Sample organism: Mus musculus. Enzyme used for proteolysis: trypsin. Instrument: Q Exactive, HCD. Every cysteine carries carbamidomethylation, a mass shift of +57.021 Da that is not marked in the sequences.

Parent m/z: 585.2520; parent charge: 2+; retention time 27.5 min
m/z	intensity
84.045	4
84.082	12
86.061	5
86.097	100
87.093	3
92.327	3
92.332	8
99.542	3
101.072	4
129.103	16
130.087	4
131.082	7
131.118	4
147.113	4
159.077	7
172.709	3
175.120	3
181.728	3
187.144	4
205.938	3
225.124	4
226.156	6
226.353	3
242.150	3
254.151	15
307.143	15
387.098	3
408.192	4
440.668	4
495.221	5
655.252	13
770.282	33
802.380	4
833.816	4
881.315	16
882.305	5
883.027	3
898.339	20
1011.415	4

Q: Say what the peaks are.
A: 147.113 = y1 +K, 307.143 = y2 +C, 408.192 = y3 +T, 495.221 = y4 +S, 655.252 = y5 +C, 770.282 = y6 +D, 898.339 = y7 +Q, 1011.415 = y8 +I, 159.077 = b2 +GT, 129.103 = y1-H2O, 130.087 = y1-NH3, 881.315 = y7-NH3, 440.668 = y7-H2O^2, 254.151 = b3-H2O, 131.082 = a2, 242.150 = int IQ, 84.045 = imm. Q-NH3, 84.082 = imm. K-NH3, 86.097 = imm. L/I, 101.072 = imm. Q

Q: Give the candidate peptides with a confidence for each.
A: GTIQDCSTCK
Assignment confidence: firm
Could also be: -

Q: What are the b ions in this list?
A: b2.

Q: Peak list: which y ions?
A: y1, y2, y3, y4, y5, y6, y7 and y8.

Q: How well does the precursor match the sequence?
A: Taking 585.2499 as the calculated m/z, the error equals +3.6 ppm.